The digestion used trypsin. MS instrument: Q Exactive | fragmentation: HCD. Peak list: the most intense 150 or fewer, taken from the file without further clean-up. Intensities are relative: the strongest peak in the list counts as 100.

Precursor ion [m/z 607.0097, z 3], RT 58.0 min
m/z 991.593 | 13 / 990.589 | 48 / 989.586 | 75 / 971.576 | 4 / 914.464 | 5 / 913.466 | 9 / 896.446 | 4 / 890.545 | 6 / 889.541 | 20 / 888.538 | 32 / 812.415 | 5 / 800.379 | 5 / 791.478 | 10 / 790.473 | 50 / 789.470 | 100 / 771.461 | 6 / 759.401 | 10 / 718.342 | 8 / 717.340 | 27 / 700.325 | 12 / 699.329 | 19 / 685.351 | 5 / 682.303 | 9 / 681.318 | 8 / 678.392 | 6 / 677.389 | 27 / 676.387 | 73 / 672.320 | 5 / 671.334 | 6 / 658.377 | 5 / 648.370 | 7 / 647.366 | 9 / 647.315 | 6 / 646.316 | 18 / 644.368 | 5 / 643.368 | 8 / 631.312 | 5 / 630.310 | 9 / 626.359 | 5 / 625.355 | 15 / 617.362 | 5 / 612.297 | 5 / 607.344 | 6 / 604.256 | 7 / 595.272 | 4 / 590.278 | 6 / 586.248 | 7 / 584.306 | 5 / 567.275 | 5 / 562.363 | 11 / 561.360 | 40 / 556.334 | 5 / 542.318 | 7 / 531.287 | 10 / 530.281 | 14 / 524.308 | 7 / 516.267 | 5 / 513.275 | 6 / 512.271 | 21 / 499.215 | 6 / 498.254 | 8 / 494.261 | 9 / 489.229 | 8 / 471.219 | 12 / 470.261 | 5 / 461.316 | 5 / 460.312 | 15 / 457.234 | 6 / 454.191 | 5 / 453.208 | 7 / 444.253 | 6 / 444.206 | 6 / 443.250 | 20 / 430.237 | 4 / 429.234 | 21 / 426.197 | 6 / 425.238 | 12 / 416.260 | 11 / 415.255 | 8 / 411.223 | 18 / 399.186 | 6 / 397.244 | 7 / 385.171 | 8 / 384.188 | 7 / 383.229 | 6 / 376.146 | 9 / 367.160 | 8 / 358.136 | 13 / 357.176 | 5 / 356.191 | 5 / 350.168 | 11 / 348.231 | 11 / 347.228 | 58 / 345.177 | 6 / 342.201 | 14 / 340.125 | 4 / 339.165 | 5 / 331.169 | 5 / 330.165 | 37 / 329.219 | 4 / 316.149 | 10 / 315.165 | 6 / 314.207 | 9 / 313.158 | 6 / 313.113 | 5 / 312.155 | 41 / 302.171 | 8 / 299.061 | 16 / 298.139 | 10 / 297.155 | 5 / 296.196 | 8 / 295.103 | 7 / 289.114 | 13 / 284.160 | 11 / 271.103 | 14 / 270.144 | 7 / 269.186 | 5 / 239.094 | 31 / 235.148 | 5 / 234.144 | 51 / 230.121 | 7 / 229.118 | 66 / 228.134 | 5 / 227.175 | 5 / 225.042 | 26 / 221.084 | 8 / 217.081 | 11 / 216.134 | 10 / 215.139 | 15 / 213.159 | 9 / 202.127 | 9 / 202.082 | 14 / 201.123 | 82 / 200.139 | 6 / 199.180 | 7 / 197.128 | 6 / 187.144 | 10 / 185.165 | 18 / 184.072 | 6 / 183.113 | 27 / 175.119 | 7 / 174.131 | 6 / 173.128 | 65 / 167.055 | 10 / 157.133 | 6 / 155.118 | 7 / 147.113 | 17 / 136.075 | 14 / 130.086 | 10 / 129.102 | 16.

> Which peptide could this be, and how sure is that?
LDLSSNSITVIDTILSK 99%

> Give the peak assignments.
mz,ion
129.10,y1-H2O
130.09,y1-NH3
147.11,y1
184.07,internal SN-H2O
185.17,internal VI-CO
187.14,internal IT-CO
197.13,internal IT-H2O
199.18,internal IL-CO
201.12,a2
202.08,internal SN
202.13,a2 iso1
213.16,internal VI
215.14,internal IT
216.13,y2-H2O
217.08,internal DT
227.18,internal IL
229.12,b2
230.12,b2 iso1
234.14,y2
235.15,y2 iso1
271.10,internal SSN-H2O
284.16,internal SIT-H2O
289.11,internal SSN
297.16,internal NSI-H2O
298.14,internal DLS-H2O
302.17,internal SIT
312.16,internal IDT-H2O
313.16,internal IDT-H2O iso1
314.21,a3
315.17,internal NSI
316.15,internal DLS
329.22,y3-H2O
330.17,internal IDT
331.17,internal IDT iso1
342.20,b3
347.23,y3
348.23,y3 iso1
376.15,internal SSNS
411.22,b4-H2O
415.26,internal TILS
429.23,b4
430.24,b4 iso1
443.25,internal IDTI
444.25,internal IDTI iso1
460.31,y4
461.32,y4 iso1
498.25,b5-H2O
516.27,b5
561.36,y5
562.36,y5 iso1
612.30,b6-H2O
630.31,b6
631.31,b6 iso1
643.37,y12-H2O^2+
658.38,y6-H2O
676.39,y6
677.39,y6 iso1
678.39,y6 iso2
699.33,b7-H2O
717.34,b7
718.34,b7 iso1
771.46,y7-H2O
789.47,y7
790.47,y7 iso1
791.48,y7 iso2
812.42,b8-H2O
888.54,y8
889.54,y8 iso1
890.55,y8 iso2
913.47,b9-H2O
914.46,b9-H2O iso1
971.58,y9-H2O
989.59,y9
990.59,y9 iso1
991.59,y9 iso2

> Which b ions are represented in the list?
b2, b3, b4, b5, b6 and b7.

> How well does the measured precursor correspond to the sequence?
The mass error is +4.8 ppm, as the calculated m/z is 607.0068.

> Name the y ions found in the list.
y1, y2, y3, y4, y5, y6, y7, y8 and y9.

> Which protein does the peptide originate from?
Prolow-density lipoprotein receptor-related protein 1-like beta-propeller domain-containing protein (Cthe_2422, A3DI45, Acetivibrio thermocellus), residues 339 to 355.